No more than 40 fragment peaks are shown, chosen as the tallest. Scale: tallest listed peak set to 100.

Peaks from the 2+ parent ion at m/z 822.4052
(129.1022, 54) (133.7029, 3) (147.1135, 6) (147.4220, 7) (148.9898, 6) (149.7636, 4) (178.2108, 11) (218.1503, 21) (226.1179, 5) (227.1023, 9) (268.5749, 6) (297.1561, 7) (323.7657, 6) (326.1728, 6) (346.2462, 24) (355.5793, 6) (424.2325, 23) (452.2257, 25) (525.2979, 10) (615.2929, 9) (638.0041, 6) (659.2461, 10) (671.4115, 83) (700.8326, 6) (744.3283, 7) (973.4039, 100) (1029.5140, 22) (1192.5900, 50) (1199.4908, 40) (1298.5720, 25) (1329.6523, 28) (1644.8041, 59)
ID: AATAHYENDPEVKAK
Match probability: 99%
Calculated monoisotopic mass: 1642.7951 Da; Error: +0.5 ppm; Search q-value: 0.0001; Protein match: glutathione transferase (LOC113497263, A0A7E5VWQ0); Residues: 103-117; Order taken from the database: A1-A4, N8-D9, P10-E11
Marked peaks: 129.1022 -> y1-H2O, 147.1135 -> y1, 218.1503 -> y2, 226.1179 -> b3-H2O, 227.1023 -> int PE, 297.1561 -> b4-H2O, 326.1728 -> int PEV, 346.2462 -> y3, 424.2325 -> a5, 452.2257 -> b5, 615.2929 -> b6, 671.4115 -> y6, 744.3283 -> b7, 973.4039 -> b9, 1029.5140 -> y9, 1192.5900 -> y10, 1199.4908 -> b11, 1298.5720 -> b12, 1329.6523 -> y11

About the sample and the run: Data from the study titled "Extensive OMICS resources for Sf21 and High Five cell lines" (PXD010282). Species listed for the study: Spodoptera frugiperda and Trichoplusia ni. Sample conditions: strain: High Five; material: cells; extract: tryptic peptides, high pH reversed-phase prefractionated; method: MaxQuant Andromeda peak list, HCD FTMS. Digested with trypsin. These are deconvoluted peaks, so an ion of higher charge, the precursor included, can appear at its 1+ m/z.